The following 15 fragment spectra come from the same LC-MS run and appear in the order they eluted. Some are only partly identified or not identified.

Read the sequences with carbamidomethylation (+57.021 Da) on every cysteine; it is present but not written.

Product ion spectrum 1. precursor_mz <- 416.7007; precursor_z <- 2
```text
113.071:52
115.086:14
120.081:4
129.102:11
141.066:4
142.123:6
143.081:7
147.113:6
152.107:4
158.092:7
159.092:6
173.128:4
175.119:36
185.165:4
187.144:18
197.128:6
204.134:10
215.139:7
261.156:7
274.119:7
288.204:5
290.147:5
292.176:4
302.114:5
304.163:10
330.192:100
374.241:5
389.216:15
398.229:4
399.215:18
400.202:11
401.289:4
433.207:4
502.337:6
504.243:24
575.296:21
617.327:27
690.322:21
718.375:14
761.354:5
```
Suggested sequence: AADWVDR, 0.99
Monoisotopic mass: 831.3875 Da
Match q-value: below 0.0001
From protein: Inorganic pyrophosphatase (ppa, P9WI55)
Protein positions: 137-143
Order not shown by the fragments: none
Assigned peaks: 115.086 is a2 | 143.081 is b2 | 158.092 is y1-NH3 | 159.092 is Imm-W | 175.119 is y1 | 290.147 is y2 | 389.216 is y3 | 575.296 is y4 | 690.322 is y5 | 761.354 is y6

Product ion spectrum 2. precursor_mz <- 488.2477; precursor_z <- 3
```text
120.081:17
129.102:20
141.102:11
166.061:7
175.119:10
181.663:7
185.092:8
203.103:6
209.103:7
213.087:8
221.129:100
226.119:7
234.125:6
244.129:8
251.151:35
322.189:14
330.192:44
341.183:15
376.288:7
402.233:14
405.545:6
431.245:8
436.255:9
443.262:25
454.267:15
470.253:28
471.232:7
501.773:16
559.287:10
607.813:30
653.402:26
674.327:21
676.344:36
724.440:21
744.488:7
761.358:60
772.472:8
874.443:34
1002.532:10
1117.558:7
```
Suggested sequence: TFPDKLSGGEQQR, 0.99
Monoisotopic mass: 1461.7212 Da
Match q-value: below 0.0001
From protein: Uncharacterized ABC transporter ATP-binding protein Rv0986 (Rv0986, P9WQK1)
Protein positions: 142-154
Order not shown by the fragments: T1-F2, G8-Q12
Assigned peaks: 120.081 is Imm-F | 175.119 is y1 | 185.092 is PD-CO internal | 213.087 is PD internal | 221.129 is a2 | 244.129 is DK internal | 341.183 is PDK internal | 405.545 is y11+++ | 454.267 is PDKL internal | 501.773 is y9++ | 559.287 is y10++ | 607.813 is y11++ | 674.327 is y6 | 761.358 is y7 | 874.443 is y8 | 1002.532 is y9 | 1117.558 is y10
Probably co-isolated: LHAPLPAAGK (2+), giving 251.151 is b2 | 322.189 is b3 | 443.262 is y5 | 653.402 is y7 | 724.440 is y8

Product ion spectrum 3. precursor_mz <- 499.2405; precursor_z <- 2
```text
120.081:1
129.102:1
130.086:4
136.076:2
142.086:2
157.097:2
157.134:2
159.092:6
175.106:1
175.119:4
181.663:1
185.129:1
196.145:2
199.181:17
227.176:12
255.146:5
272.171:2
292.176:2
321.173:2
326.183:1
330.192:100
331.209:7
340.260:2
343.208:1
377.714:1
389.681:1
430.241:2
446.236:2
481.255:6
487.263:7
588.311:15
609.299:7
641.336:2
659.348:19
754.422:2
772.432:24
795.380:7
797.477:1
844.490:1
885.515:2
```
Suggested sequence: TTWYDGVR, 0.90
Monoisotopic mass: 996.4665 Da
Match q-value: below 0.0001
From protein: [Acyl-carrier-protein] phosphodiesterase PptH (pptH, I6YEE1)
Protein positions: 252-259
Order not shown by the fragments: G6-V7
Assigned peaks: 136.076 is Imm-Y | 159.092 is Imm-W | 175.106 is a2 | 175.119 is y1 | 331.209 is y3 | 389.681 is y6-NH3++ | 446.236 is y4 | 609.299 is y5 | 795.380 is y6
Probably co-isolated: LLLATGSAPR (2+), giving 227.176 is b2 | 272.171 is y2 | 340.260 is b3 | 343.208 is y3 | 430.241 is y4 | 487.263 is y5 | 588.311 is y6 | 659.348 is y7 | 772.432 is y8 | 885.515 is y9

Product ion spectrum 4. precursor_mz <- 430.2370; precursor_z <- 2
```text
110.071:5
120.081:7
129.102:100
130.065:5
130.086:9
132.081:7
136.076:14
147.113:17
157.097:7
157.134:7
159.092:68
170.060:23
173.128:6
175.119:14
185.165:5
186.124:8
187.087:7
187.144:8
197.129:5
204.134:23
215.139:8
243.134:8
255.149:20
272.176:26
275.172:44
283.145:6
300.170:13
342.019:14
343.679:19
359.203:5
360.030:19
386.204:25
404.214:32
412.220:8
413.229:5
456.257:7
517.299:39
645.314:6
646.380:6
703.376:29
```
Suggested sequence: GVWLEAGK, 0.99
Monoisotopic mass: 858.4600 Da
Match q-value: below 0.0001
From protein: Probable acyl-CoA dehydrogenase FadE20 (fadE20, O33229)
Protein positions: 47-54
Order not shown by the fragments: G1-V2
Assigned peaks: 129.102 is a2 | 130.086 is y1-NH3 | 147.113 is y1 | 157.097 is b2 | 159.092 is Imm-W | 186.124 is y2-H2O | 204.134 is y2 | 215.139 is LE-CO internal | 243.134 is LE internal | 272.176 is WL-CO internal | 275.172 is y3 | 300.170 is WL internal | 343.679 is y6-NH3++ | 386.204 is y4-H2O | 404.214 is y4 | 456.257 is b4 | 517.299 is y5 | 703.376 is y6

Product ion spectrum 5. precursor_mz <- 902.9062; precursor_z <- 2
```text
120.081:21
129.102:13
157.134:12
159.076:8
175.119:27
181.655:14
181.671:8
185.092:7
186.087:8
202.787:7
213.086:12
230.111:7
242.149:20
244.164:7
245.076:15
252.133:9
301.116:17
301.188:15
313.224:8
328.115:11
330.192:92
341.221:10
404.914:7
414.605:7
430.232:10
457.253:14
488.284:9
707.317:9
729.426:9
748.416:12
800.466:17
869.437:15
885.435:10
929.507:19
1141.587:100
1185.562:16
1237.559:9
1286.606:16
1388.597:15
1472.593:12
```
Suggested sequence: ANDESM[Oxidation]PDEAQLELAR, 0.99
Monoisotopic mass: 1803.7945 Da
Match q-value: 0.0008
From protein: Phenolphthiocerol/phthiocerol polyketide synthase subunit C (ppsC, P96202)
Protein positions: 1308-1323
Order not shown by the fragments: A1-N2, E4-M6, P7-D8, Q11-L12, E13-A15
Assigned peaks: 175.119 is y1 | 186.087 is b2 | 301.116 is b3 | 488.284 is y4 | 729.426 is y6 | 800.466 is y7 | 929.507 is y8 | 1141.587 is y10

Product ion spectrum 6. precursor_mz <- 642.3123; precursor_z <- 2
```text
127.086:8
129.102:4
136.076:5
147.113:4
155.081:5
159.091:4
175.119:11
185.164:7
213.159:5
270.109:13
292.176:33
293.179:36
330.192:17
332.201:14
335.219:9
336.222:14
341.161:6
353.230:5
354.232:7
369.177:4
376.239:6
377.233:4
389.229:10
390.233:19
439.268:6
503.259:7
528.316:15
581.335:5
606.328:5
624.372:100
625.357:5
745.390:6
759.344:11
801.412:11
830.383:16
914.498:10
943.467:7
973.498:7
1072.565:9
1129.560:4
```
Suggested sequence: GPWIAGSYYGGR, 0.90
Monoisotopic mass: 1282.6095 Da
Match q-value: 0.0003
From protein: Long-chain-fatty-acid--CoA ligase FadD13 (fadD14, O53406)
Protein positions: 390-401
Order not shown by the fragments: G1-P2, G6-G11
Assigned peaks: 127.086 is a2 | 136.076 is Imm-Y | 155.081 is b2 | 159.091 is Imm-W | 175.119 is y1 | 341.161 is b3 | 759.344 is y7 | 830.383 is y8 | 943.467 is y9

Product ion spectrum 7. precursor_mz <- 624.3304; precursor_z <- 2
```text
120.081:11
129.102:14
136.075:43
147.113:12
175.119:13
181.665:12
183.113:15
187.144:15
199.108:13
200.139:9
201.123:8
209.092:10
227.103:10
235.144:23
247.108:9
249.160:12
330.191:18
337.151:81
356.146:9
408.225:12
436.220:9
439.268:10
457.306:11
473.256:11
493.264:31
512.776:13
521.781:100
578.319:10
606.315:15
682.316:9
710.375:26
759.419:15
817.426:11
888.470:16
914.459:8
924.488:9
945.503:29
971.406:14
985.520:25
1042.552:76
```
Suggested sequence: VYPEEVEAALK, 0.90
Monoisotopic mass: 1246.6445 Da
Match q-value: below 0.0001
Order not shown by the fragments: V1-Y2, E5-L10
Assigned peaks: 129.102 is y1-H2O | 136.075 is Imm-Y | 147.113 is y1 | 235.144 is a2 | 356.146 is PEE internal | 436.220 is y8-NH3++ | 493.264 is y9++ | 759.419 is y7 | 888.470 is y8 | 985.520 is y9

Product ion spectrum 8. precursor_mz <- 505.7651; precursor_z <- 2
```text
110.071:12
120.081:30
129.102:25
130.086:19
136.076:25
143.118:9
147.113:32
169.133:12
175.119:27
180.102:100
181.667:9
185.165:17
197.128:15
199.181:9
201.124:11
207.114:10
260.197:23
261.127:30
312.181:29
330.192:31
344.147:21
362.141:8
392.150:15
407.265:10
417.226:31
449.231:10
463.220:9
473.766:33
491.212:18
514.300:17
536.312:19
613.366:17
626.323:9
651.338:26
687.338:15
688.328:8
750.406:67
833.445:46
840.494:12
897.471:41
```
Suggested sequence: IM[Oxidation]VDEFIK, 0.99
Monoisotopic mass: 1009.5154 Da
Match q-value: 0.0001
From protein: Probable acyl-CoA dehydrogenase FadE20 (fadE20, O33229)
Protein positions: 304-311
Order not shown by the fragments: none
Assigned peaks: 120.081 is Imm-F | 129.102 is y1-H2O | 130.086 is y1-NH3 | 147.113 is y1 | 197.128 is b2-CH4SO | 260.197 is y2 | 261.127 is b2 | 344.147 is VDE internal | 362.141 is M[Oxidation]VD internal | 392.150 is DEF internal | 407.265 is y3 | 417.226 is y7-CH4SO++ | 449.231 is y7++ | 473.766 is precursor-CH4SO++ | 491.212 is VDEF internal | 536.312 is y4 | 651.338 is y5 | 687.338 is b6-CH4SO | 750.406 is y6 | 833.445 is y7-CH4SO

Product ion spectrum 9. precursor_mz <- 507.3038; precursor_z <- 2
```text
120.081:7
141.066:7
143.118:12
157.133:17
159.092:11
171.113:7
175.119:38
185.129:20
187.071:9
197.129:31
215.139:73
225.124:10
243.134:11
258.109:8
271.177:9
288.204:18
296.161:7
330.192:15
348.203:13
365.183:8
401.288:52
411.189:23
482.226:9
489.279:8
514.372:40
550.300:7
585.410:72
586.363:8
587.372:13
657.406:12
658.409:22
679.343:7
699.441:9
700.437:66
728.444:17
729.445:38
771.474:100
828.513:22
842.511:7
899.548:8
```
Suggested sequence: ELADAILIR, 0.99
Monoisotopic mass: 1012.5917 Da
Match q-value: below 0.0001
From protein: Probable fatty acid synthase Fas (Fatty acid synthetase) (fas, P95029)
Protein positions: 314-322
Order not shown by the fragments: E1-L2
Assigned peaks: 157.133 is LA-CO internal | 175.119 is y1 | 185.129 is LA internal | 187.071 is AD internal | 215.139 is a2 | 225.124 is b2-H2O | 243.134 is b2 | 258.109 is ADA internal | 271.177 is y2-NH3 | 288.204 is y2 | 296.161 is b3-H2O | 401.288 is y3 | 411.189 is b4-H2O | 482.226 is b5-H2O | 514.372 is y4 | 585.410 is y5 | 700.437 is y6 | 771.474 is y7

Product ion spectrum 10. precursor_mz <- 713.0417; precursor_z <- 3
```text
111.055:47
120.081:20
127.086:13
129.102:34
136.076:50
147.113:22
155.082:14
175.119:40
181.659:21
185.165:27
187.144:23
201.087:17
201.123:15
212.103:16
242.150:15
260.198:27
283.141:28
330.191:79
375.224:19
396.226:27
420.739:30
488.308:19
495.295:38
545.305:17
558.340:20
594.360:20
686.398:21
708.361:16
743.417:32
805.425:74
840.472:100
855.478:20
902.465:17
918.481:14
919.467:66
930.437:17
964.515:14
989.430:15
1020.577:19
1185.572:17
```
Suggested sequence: IVPGGALVVCTDDPGGAALAQR, 0.90
Monoisotopic mass: 2136.0997 Da
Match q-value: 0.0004
From protein: UDP-N-acetylmuramate--L-alanine ligase (murC, P9WJL7)
Protein positions: 216-237
Order not shown by the fragments: I1-A6, L7-D13, G16-A17, A18-Q21
Assigned peaks: 175.119 is y1 | 185.165 is a2 | 212.103 is PGG internal | 242.150 is GAL internal | 283.141 is PGGA internal | 396.226 is PGGAL internal | 420.739 is y9++ | 495.295 is b6 | 558.340 is y5 | 686.398 is y7 | 743.417 is y8 | 840.472 is y9

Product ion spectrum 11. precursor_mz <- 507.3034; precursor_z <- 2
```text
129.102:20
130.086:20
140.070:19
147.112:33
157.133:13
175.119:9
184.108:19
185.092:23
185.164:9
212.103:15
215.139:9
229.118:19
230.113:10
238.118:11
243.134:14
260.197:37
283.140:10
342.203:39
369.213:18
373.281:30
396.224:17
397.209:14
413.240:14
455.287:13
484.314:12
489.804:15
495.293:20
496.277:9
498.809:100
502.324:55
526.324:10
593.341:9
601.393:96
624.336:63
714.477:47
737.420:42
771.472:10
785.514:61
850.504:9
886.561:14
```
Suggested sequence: IELADIALR, 0.90
Monoisotopic mass: 1012.5917 Da
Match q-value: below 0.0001
From protein: Doxorubicin resistance ATP-binding protein DrrA (drrA, P9WQL9)
Protein positions: 295-303
Order not shown by the fragments: I1-E2, L3-L8
Assigned peaks: 175.119 is y1 | 215.139 is a2 | 243.134 is b2 | 771.472 is y7
Probably co-isolated: QTALVELLK (2+), giving 147.112 is y1 | 230.113 is b2 | 260.197 is y2 | 373.281 is y3 | 502.324 is y4 | 601.393 is y5 | 714.477 is y6 | 785.514 is y7 | 886.561 is y8

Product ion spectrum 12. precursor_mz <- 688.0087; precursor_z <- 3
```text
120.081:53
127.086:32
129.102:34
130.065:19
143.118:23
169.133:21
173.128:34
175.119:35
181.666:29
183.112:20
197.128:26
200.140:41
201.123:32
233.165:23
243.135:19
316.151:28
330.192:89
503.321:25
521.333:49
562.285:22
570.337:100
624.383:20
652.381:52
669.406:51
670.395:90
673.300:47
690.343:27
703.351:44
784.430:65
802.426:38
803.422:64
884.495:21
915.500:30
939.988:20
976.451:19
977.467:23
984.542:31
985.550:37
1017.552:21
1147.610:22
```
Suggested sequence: MAMNDVETAALIVGGHTFGK, 0.60
Assigned peaks: 120.081 is Imm-F | 129.102 is y1-H2O | 703.351 is y7 | 802.426 is y8 | 915.500 is y9

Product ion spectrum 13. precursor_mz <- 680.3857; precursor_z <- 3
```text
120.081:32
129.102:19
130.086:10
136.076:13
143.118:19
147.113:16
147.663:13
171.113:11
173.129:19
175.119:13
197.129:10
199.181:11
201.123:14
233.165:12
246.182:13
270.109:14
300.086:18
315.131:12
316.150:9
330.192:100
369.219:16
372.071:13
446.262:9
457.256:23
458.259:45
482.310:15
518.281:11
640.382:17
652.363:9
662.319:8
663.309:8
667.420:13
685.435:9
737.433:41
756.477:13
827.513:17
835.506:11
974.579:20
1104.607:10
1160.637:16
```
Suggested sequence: FPLPVIPAPGDPTPSAPPLR, 0.90
Monoisotopic mass: 2038.1251 Da
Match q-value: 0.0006
From protein: ESX-3 secretion system protein EccD3 (eccD3, P9WNQ3)
Protein positions: 292-311
Order not shown by the fragments: F1-I6, P7-A8, P9-D11, P12-T13, S15-A16, P17-L19
Assigned peaks: 120.081 is Imm-F | 175.119 is y1 | 270.109 is PGD internal | 369.219 is y7++ | 482.310 is y4 | 640.382 is y6 | 667.420 is b6 | 737.433 is y7 | 835.506 is b8 | 1104.607 is b11
Probably co-isolated: AQDAFAALLANVR (2+), giving 315.131 is b3 | 685.435 is y6 | 756.477 is y7 | 827.513 is y8 | 974.579 is y9 | 1160.637 is y11

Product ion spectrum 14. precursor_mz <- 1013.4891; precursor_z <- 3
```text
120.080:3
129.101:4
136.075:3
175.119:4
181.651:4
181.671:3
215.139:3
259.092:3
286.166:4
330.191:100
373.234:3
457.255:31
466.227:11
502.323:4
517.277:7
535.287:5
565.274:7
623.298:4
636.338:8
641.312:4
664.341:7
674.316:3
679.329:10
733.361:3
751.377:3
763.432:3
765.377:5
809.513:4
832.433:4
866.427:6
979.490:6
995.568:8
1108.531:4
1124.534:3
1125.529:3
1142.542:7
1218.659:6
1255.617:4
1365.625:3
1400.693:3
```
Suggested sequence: VGHDGVVSVEESSTLGTELEFTEGIGFDK, 0.90
Monoisotopic mass: 3037.4404 Da
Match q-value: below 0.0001
From protein: Chaperonin GroEL 1 (groEL1, P9WPE9)
Protein positions: 167-195
Order not shown by the fragments: V1-V6, V9-E10, S12-E18, E20-F21, G24-I25, G26-K29
Assigned peaks: 120.080 is Imm-F | 129.101 is a2 | 466.227 is y4 | 565.274 is b6 | 636.338 is y6 | 664.341 is b7 | 733.361 is b8-H2O | 751.377 is b8 | 765.377 is y7 | 832.433 is b9-H2O | 866.427 is y8 | 979.490 is b10 | 1108.531 is b11 | 1124.534 is y10-H2O | 1125.529 is y10-NH3 | 1142.542 is y10 | 1255.617 is y11 | 1365.625 is b14-H2O

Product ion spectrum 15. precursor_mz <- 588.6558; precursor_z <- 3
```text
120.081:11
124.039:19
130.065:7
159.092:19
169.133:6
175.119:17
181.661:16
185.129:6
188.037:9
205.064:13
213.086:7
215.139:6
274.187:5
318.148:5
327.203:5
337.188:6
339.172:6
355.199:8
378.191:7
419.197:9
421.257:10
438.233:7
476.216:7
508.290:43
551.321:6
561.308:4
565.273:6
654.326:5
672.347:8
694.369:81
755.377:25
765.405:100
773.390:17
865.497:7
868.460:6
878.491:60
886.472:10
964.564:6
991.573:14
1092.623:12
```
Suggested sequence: GM[Oxidation]LTGPVTILAWSFVR, 0.99
Monoisotopic mass: 1762.9440 Da
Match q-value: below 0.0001
From protein: 5-methyltetrahydropteroyltriglutamate--homocysteine methyltransferase (metE, P9WK07)
Protein positions: 556-571
Order not shown by the fragments: G1-M2, P6-V7
Assigned peaks: 120.081 is Imm-F | 159.092 is Imm-W | 175.119 is y1 | 185.129 is LA internal | 205.064 is b2 | 215.139 is LT internal | 274.187 is y2 | 318.148 is b3 | 339.172 is y5-NH3++ | 355.199 is b4-CH4SO | 419.197 is b4 | 421.257 is y3 | 476.216 is b5 | 508.290 is y4 | 654.326 is b7-H2O | 672.347 is b7 | 694.369 is y5 | 755.377 is b8-H2O | 765.405 is y6 | 773.390 is b8 | 868.460 is b9-H2O | 878.491 is y7 | 886.472 is b9 | 991.573 is y8 | 1092.623 is y9

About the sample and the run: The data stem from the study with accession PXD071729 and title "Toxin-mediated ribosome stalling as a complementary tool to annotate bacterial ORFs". The sample is from Mycobacterium tuberculosis H37Rv. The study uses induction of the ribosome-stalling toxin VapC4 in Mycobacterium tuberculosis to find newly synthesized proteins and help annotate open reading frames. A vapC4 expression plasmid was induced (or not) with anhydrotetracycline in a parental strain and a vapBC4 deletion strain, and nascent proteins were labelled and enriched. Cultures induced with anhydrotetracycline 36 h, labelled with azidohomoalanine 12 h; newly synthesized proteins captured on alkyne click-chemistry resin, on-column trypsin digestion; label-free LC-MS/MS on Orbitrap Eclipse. Protein cleavage by trypsin. Measurements were performed with Orbitrap Eclipse as the instrument.